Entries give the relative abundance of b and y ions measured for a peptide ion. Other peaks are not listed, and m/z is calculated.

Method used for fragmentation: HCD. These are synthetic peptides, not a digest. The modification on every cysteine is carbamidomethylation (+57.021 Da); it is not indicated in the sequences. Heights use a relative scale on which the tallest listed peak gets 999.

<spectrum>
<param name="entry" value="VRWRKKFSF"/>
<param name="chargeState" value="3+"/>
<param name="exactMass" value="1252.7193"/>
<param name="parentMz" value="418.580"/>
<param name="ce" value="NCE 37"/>
<mass_to_charge>166.086 253.118 256.177 299.682 363.730 427.777 501.311 544.827 598.357 726.452</mass_to_charge>
<abundance>999 134 65 44 141 265 79 90 95 78</abundance>
<assignment>"y1" "y2" "b2" "b4^2" "b5^2" "b6^2" "b7^2" "b8^2" "b4" "b5"</assignment>
</spectrum>

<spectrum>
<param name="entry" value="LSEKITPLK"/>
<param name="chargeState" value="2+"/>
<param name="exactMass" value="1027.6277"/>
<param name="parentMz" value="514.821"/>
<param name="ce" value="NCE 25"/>
<mass_to_charge>147.113 201.123 260.197 330.166 350.242 357.250 385.226 414.763 441.768 458.279 571.345 571.381 672.393 699.476 769.445 828.519 882.529 915.551</mass_to_charge>
<abundance>546 236 51 86 55 390 88 350 44 999 101 254 351 328 79 411 585 346</abundance>
<assignment>"y1" "b2" "y2" "b3" "y6^2" "y3" "b7^2" "y7^2" "b8^2" "y8^2" "b5" "y5" "b6" "y6" "b7" "y7" "b8" "y8"</assignment>
</spectrum>

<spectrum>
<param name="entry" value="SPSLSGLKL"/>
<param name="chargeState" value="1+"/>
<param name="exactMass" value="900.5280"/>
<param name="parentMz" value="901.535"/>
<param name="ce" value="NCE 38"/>
<mass_to_charge>185.092 260.197 272.124 385.208 529.262</mass_to_charge>
<abundance>999 923 907 409 324</abundance>
<assignment>"b2" "y2" "b3" "b4" "b6"</assignment>
</spectrum>

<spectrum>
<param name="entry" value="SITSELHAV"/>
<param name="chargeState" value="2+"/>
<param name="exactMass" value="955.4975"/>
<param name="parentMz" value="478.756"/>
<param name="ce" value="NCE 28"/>
<mass_to_charge>118.086 201.123 302.171 326.182 328.174 378.698 420.217 439.266 655.341 756.389</mass_to_charge>
<abundance>27 345 53 218 7 60 8 74 221 999</abundance>
<assignment>"y1" "b2" "b3" "y3" "y6^2" "y7^2" "b8^2" "y4" "y6" "y7"</assignment>
</spectrum>

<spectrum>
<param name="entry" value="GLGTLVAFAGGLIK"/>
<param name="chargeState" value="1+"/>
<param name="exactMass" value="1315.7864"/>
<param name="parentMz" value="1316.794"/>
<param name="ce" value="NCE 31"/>
<mass_to_charge>147.113 171.113 228.134 260.197 373.281 430.302 442.266 487.324 541.334 558.361 612.372 705.429 759.440 776.466 830.477 875.535 887.499 944.520 988.619 1057.604 1089.667 1146.688 1170.688</mass_to_charge>
<abundance>55 21 68 122 52 226 266 822 137 852 194 891 161 999 176 325 102 268 154 298 53 219 154</abundance>
<assignment>"y1" "b2" "b3" "y2" "y3" "y4" "b5" "y5" "b6" "y6" "b7" "y7" "b8" "y8" "b9" "y9" "b10" "b11" "y10" "b12" "y11" "y12" "b13"</assignment>
</spectrum>

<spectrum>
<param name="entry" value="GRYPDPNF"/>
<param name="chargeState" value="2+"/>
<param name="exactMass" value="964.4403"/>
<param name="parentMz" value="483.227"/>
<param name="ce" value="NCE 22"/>
<mass_to_charge>166.086 214.130 280.129 295.140 343.666 377.182 400.688 492.209 589.262 589.273 686.326 752.325 800.369</mass_to_charge>
<abundance>388 13 56 15 89 459 327 10 999 999 104 10 546</abundance>
<assignment>"y1" "b2" "y2" "b5^2" "b6^2" "y3" "b7^2" "y4" "y5" "b5" "b6" "y6" "b7"</assignment>
</spectrum>

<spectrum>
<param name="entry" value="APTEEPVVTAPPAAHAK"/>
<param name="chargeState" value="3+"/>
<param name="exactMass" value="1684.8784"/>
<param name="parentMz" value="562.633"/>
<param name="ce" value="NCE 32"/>
<mass_to_charge>147.113 169.097 218.150 270.145 297.672 346.198 355.209 381.716 399.187 426.246 432.240 497.283 528.230 579.835 594.336 625.283 691.389 724.351 762.426 823.420 863.473 924.467 962.542 995.504</mass_to_charge>
<abundance>15 48 18 10 81 728 68 16 23 37 6 48 205 6 428 87 999 453 106 154 164 53 30 33</abundance>
<assignment>"y1" "b2" "y2" "b3" "y6^2" "y7^2" "y3" "y8^2" "b4" "y4" "y9^2" "y5" "b5" "y12^2" "y6" "b6" "y7" "b7" "y8" "b8" "y9" "b9" "y10" "b10"</assignment>
</spectrum>

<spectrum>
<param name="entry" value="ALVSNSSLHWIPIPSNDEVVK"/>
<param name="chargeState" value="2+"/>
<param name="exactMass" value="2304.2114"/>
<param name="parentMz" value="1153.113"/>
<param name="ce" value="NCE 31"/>
<mass_to_charge>147.113 185.128 246.181 284.197 345.250 474.292 485.272 572.304 589.319 659.336 703.362 772.420 790.394 887.447 909.479 910.981 1000.531 1011.518 1061.052 1095.558 1097.584 1208.642 1210.668 1305.695 1396.747 1418.779 1533.806</mass_to_charge>
<abundance>92 69 175 37 79 124 15 24 48 19 20 38 44 796 415 13 43 48 22 488 999 682 313 16 128 270 67</abundance>
<assignment>"y1" "b2" "y2" "b3" "y3" "y4" "b5" "b6" "y5" "b7" "y6" "b8" "y7" "y8" "b9" "y16^2" "y9" "y18^2" "y19^2" "b10" "y10" "b11" "y11" "b12" "y12" "b13" "y13"</assignment>
</spectrum>

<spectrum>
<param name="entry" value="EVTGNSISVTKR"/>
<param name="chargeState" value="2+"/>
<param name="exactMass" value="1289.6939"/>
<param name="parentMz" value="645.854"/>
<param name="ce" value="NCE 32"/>
<mass_to_charge>175.119 229.118 303.214 330.166 404.262 452.764 481.275 503.330 531.799 581.333 590.362 703.446 790.478 904.521 961.543 1062.590</mass_to_charge>
<abundance>323 306 87 52 205 74 205 165 670 47 999 429 593 331 683 937</abundance>
<assignment>"y1" "b2" "y2" "b3" "y3" "y8^2" "y9^2" "y4" "y10^2" "y11^2" "y5" "y6" "y7" "y8" "y9" "y10"</assignment>
</spectrum>

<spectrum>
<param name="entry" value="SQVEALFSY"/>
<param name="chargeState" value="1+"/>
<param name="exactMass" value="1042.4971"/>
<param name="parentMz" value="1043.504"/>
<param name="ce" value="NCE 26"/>
<mass_to_charge>182.081 216.098 269.113 315.166 416.182 444.209 515.246 529.266 628.330 729.345 775.398 828.414 862.430</mass_to_charge>
<abundance>9 228 64 204 147 250 872 156 999 56 449 30 192</abundance>
<assignment>"y1" "b2" "y2" "b3" "y3" "b4" "b5" "y4" "b6" "y6" "b7" "y7" "b8"</assignment>
</spectrum>

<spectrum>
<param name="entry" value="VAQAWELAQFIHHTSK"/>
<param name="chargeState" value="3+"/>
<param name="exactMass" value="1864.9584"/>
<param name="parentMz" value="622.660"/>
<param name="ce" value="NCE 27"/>
<mass_to_charge>147.113 171.113 234.145 299.171 335.193 370.208 472.251 499.264 534.783 556.288 591.325 609.310 655.846 685.330 722.394 748.886 766.394 784.404 798.414 848.434 869.452 869.463 883.952 997.510 997.521 1068.558 1144.579 1181.643 1310.685</mass_to_charge>
<abundance>81 416 41 272 53 111 104 35 144 26 231 137 329 29 84 749 23 999 28 761 114 114 553 79 79 123 24 60 35</abundance>
<assignment>"y1" "b2" "y2" "b3" "y3" "b4" "y4" "y8^2" "y9^2" "b5" "y10^2" "y5" "y11^2" "b6" "y6" "y12^2" "b13^2" "y13^2" "b7" "y14^2" "b8" "y7" "y15^2" "b9" "y8" "y9" "b10" "y10" "y11"</assignment>
</spectrum>

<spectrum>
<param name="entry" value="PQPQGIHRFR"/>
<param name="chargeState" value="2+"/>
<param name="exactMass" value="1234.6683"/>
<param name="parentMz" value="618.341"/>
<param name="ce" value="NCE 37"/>
<mass_to_charge>175.119 226.119 322.187 451.230 457.259 478.288 505.786 531.286 569.815 785.453 913.511 914.495 1010.564</mass_to_charge>
<abundance>277 603 106 34 75 39 999 91 96 59 39 56 501</abundance>
<assignment>"y1" "b2" "y2" "b4" "y7^2" "y3" "y8^2" "b9^2" "y9^2" "y6" "y7" "b8" "y8"</assignment>
</spectrum>

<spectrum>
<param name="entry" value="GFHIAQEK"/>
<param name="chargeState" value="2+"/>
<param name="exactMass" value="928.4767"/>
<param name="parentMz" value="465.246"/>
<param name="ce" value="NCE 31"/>
<mass_to_charge>147.113 205.097 276.155 342.156 363.201 404.214 436.735 455.240 475.251 526.277 588.335 654.336 725.394 783.378</mass_to_charge>
<abundance>216 30 93 431 999 42 59 104 350 71 425 49 206 30</abundance>
<assignment>"y1" "b2" "y2" "b3" "y6^2" "y3" "y7^2" "b4" "y4" "b5" "y5" "b6" "y6" "b7"</assignment>
</spectrum>